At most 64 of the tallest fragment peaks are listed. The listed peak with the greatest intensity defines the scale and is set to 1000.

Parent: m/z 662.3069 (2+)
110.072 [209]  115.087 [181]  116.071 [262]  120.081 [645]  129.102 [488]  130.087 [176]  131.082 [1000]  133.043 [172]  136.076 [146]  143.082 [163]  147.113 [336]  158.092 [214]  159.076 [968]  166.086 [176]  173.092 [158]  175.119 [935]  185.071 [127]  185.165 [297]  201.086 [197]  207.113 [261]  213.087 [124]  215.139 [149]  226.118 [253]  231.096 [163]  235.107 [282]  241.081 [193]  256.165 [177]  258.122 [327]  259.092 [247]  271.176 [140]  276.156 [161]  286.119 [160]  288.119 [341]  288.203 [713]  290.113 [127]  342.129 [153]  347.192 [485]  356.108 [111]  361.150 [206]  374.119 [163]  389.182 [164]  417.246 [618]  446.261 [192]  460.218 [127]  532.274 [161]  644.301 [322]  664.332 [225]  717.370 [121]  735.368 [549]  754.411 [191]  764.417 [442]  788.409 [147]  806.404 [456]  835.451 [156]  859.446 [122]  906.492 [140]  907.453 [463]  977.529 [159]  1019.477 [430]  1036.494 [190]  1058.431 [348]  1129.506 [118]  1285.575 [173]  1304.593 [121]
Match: SAEETAAW(diox)VAEK, 90%
Modifications: dioxidation on W8
Elemental formula: C56H86N14O23
Intensity explained: 39%
Cleavages seen: 10 of 11
Observed mass: 1322.599 Da
Assignments: 147.113 y1+ | 276.156 y2+ | 347.192 y3+ | 446.261 y4+ | 664.332 y5+ | 735.368 y6+ | 806.404 y7+ | 907.453 y8+ | 1036.494 y9+ | 159.076 b2+ | 288.119 b3+ | 129.102 y1-H2O+ | 130.087 y1-NH3+ | 1019.477 y9-NH3+ | 131.082 a2+ | 361.150 internal AAW(diox) | 389.182 internal AW(diox)V | 460.218 internal AAW(diox)V

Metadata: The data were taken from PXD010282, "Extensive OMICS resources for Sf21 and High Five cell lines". Species listed for the study: Spodoptera frugiperda and Trichoplusia ni. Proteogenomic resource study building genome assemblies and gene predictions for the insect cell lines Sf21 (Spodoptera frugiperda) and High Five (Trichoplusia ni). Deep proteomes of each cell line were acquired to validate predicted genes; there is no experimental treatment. The sample: strain: Sf21; material: cells; extract: tryptic peptides, high pH reversed-phase prefractionated; method: MaxQuant Andromeda peak list, HCD FTMS. The proteins underwent trypsin digestion. Fragments with a clear isotope pattern were recalculated as singly charged ions.